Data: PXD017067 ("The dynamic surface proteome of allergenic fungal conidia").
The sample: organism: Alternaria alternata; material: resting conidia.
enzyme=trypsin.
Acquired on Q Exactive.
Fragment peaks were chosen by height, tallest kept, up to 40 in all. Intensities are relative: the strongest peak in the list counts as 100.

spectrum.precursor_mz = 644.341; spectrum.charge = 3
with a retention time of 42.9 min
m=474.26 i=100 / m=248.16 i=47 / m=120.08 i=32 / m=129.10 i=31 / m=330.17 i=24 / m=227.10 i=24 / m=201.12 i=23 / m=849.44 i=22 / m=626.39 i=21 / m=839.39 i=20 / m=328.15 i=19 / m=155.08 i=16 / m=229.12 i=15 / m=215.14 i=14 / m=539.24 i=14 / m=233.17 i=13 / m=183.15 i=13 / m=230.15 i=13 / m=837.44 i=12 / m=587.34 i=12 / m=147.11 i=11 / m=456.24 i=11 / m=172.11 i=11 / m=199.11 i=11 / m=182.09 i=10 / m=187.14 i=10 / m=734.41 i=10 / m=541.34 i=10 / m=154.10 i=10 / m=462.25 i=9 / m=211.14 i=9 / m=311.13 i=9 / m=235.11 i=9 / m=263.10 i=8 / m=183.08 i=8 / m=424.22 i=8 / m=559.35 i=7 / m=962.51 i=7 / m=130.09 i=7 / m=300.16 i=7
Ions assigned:
- immonium F, 120.08
- y1-H2O+, 129.10
- y1-NH3+, 130.09
- y1+, 147.11
- a2+, 172.11
- b2-H2O+, 182.09
- b2-NH3+, 183.08
- int. LP-CO, 183.15
- int. PE-CO, 199.11
- int. LP, 211.14
- int. PE, 227.10
- y4-NH3++, 229.12
- y2-H2O+, 230.15
- int. DF-CO, 235.11
- y2+, 248.16
- int. DF, 263.10
- b3-H2O+, 311.13
- int. PET, 328.15
- b4-H2O+, 424.22
- y4+, 474.26
- b5-H2O+, 539.24
- y5+, 587.34
- y6+, 734.41
- b8-NH3+, 839.39
- y7+, 849.44
- y8+, 962.51
Shortlist:
- QAELDKGNLLDFLPETK, probability 0.90
Molecular formula: C86H139N21O29; Calculated mass: 1930.0048 Da; Explained intensity: 72%; Bonds covered: 7 of 16; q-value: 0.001; Precursor neutral mass: 1930.001 Da; Order not fixed by the main ion series: Q1-L9, P14-E15